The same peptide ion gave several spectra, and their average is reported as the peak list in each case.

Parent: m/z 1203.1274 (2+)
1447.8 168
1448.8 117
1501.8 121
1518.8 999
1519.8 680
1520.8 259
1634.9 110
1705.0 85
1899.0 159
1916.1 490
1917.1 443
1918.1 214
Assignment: [iTRAQ8plex]-ANPNADASAQQAFVTNVINR
Conf.: possible, 60%
Peak labels:
* 1447.8 = y13
* 1448.8 = y13 isotope
* 1501.8 = y14-NH3
* 1518.8 = y14
* 1519.8 = y14 isotope
* 1705.0 = y16
* 1899.0 = y18-NH3
* 1916.1 = y18
* 1917.1 = y18 isotope

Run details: The sample analysed here came from Arabidopsis thaliana. For these spectra the fragmentation method was CID. Fragment masses are of low resolution, good to about 0.5 m/z.